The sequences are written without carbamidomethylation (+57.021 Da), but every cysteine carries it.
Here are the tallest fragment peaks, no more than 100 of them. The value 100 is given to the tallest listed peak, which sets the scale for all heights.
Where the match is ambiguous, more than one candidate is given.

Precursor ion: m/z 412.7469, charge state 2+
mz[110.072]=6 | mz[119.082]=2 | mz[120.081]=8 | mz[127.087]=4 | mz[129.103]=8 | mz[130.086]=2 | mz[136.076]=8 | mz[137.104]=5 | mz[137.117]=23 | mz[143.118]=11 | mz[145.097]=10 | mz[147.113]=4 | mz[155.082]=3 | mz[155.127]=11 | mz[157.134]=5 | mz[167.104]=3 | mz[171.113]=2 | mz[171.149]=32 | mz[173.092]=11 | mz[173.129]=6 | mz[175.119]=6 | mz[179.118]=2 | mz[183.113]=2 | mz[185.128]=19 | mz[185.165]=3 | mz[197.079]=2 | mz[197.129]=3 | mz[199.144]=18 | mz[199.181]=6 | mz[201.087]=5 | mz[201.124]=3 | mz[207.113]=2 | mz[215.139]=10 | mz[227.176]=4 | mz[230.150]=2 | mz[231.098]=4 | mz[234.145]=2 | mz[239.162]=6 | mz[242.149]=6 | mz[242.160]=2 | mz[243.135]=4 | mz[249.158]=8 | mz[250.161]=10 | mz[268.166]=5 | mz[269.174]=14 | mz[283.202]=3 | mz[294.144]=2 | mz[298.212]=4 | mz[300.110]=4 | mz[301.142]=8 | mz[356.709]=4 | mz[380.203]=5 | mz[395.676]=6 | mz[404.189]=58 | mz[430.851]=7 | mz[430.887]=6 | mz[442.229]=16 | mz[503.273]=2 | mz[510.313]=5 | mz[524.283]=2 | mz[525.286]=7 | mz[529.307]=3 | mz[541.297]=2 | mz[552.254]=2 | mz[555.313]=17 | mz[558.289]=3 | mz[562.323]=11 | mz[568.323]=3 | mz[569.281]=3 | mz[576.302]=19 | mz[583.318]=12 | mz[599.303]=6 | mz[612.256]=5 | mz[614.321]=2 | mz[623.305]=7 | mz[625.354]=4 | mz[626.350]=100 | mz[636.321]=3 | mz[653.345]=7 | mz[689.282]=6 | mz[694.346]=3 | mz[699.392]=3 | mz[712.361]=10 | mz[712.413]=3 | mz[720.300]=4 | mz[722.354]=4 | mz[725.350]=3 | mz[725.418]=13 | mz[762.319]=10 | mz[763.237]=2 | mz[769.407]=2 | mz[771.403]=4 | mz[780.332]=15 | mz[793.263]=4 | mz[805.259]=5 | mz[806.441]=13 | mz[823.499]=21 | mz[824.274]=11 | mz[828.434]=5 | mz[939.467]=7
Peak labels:
mz,ion
185.128,y1 +R(+10.01)
242.149,y2 +G
442.229,y4 +AE
555.313,y5 +L
626.350,y6 +A
725.418,y7 +V
199.144,b2 +VV
171.149,a2
Sequence: VVALAEGR(+10.01) (prob. 0.99)
Chemical formula: C29[13C]6H63N7[15N]4O11 | Precursor error: +0.2 ppm | Intensity explained: 27% | Bond coverage: 6 of 7 | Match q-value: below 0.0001 | Neutral mass: 823.479 Da | Stretches of unproven order: A5-E6

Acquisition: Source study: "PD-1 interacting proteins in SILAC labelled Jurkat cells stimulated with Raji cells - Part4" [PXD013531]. The sample comes from Homo sapiens. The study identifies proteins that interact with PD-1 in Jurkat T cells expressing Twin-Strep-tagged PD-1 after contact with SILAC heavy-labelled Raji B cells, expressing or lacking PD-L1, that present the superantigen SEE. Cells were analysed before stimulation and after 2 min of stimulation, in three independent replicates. Recorded for this sample: strain: Jurkat T cells with heavy-labelled Raji B cells; material: PD-1-OST affinity-purified complexes from cell lysate; extract: Strep-Tactin affinity purification. Proteolysis was carried out with trypsin. Instrument = Orbitrap Fusion Lumos. Processing: isotope clusters collapsed and converted to charge 1; other peaks left as measured.